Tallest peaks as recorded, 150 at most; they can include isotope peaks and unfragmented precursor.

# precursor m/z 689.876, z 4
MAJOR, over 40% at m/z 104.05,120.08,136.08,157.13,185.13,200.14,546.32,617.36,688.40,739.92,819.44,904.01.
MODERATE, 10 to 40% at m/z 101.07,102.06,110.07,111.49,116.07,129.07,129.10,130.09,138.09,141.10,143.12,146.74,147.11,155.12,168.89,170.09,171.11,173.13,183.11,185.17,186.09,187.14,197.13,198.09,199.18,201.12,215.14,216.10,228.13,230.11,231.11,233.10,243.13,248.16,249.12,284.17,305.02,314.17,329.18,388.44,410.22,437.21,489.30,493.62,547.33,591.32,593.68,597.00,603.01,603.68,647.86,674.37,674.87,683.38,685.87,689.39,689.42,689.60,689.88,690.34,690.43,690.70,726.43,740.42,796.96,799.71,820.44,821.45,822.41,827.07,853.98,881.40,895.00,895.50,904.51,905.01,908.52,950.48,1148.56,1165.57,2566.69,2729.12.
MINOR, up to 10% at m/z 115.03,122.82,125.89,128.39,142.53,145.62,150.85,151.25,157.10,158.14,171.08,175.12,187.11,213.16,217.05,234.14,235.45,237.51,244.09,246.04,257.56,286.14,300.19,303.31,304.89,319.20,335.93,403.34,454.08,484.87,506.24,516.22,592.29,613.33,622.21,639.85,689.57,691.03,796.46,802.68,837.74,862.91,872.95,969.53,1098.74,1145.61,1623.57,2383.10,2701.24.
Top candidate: IALGQVSREPVTNLINTMMAAGGALTK 0.90
Modified residues: none
Chemical formula: C118H206N34O37S2
Calculated monoisotopic mass: 2755.4725 Da
Share of listed intensity explained: 39%
Bonds covered: 11 of 26
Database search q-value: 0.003
Protein: Uncharacterized protein YrhD (yrhD, O05396)
Taxon: Bacillus subtilis
Observed mass: 2755.475 Da
Order not fixed by the main ion series: I1-A2, L3-N13, N16-T17, M19-A20, G23-L25
Assignments:
* 101.07 = immonium Q
* 102.06 = immonium E
* 104.05 = immonium M
* 116.07 = y2-NH3 2+
* 129.10 = y1-H2O
* 130.09 = y1-NH3
* 147.11 = y1
* 157.13 = a2
* 158.14 = a2 isotope
* 185.13 = b2
* 186.09 = internal AGG
* 248.16 = y2
* 329.18 = internal TNL
* 410.22 = y9 2+
* 489.30 = y5
* 546.32 = y6
* 547.33 = y6 isotope
* 617.36 = y7
* 674.37 = b13-H2O 2+
* 674.87 = b13-H2O 2+ isotope
* 683.38 = b13 2+
* 739.92 = b14 2+
* 740.42 = b14 2+ isotope
* 796.46 = b15 2+
* 796.96 = b15 2+ isotope
* 819.44 = y9
* 820.44 = y9 isotope
* 895.00 = b17-H2O 2+
* 895.50 = b17-H2O 2+ isotope
* 904.01 = b17 2+
* 904.51 = b17 2+ isotope
* 905.01 = b17 2+ 2nd isotope
* 950.48 = y10
* 969.53 = b18 2+
* 1165.57 = y12

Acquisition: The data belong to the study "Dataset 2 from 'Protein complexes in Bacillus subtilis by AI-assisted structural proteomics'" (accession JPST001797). The sample material stems from Bacillus subtilis subsp. subtilis str. 168. Recorded for this sample: strain: 168; material: cell debris (insoluble fraction); treatment: in-cell crosslinking with DSSO; fraction: SCX 2, SEC 7. Protein digestion was performed with trypsin. Instrument: Q Exactive HF.